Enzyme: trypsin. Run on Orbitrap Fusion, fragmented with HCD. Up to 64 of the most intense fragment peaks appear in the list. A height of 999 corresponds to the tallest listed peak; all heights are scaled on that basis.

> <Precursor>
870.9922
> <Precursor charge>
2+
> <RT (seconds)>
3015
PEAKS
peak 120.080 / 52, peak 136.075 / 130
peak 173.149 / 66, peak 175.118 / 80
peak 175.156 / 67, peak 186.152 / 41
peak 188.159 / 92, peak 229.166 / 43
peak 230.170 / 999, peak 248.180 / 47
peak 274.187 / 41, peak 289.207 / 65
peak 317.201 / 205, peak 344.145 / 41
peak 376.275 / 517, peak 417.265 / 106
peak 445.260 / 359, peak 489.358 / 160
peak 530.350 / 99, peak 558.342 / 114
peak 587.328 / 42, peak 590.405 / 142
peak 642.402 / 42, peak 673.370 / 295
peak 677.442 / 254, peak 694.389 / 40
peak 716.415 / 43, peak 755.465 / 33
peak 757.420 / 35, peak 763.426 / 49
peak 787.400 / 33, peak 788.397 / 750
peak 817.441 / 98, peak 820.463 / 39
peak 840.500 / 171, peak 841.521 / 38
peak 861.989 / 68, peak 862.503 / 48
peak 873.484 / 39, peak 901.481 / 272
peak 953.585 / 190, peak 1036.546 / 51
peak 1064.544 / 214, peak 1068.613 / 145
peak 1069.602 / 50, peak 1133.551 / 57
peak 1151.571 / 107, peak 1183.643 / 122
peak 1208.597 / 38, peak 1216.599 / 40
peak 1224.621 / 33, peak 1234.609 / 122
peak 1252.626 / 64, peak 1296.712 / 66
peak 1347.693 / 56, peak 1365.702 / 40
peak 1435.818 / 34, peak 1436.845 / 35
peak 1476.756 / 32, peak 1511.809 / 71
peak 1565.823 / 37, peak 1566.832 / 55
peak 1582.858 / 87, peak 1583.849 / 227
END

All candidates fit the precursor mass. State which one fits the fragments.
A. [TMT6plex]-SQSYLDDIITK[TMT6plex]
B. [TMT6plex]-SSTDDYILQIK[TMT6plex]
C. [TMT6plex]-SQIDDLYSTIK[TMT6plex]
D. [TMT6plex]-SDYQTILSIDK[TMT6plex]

Best fit: C
b and y ions matched: 7 for A, 5 for B, 19 for C and 3 for D.

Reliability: high
Peak identities: {"immonium Y": 136.075, "cleaved tag": 230.170, "a1": 289.207, "b1": 317.201, "internal IDD": 344.145, "y1": 376.275, "a2": 417.265, "b2": 445.260, "y2": 489.358, "a3": 530.350, "b3": 558.342, "y3": 590.405, "b4": 673.370, "y4": 677.442, "b5": 788.397, "y5": 840.500, "precursor-18(2+)": 861.989, "a6": 873.484, "b6": 901.481, "y6": 953.585, "a7": 1036.546, "b7": 1064.544, "y7": 1068.613, "b8": 1151.571, "y8": 1183.643, "a9": 1224.621, "b9-18": 1234.609, "b9": 1252.626, "y9": 1296.712, "b10-18": 1347.693, "b10": 1365.702}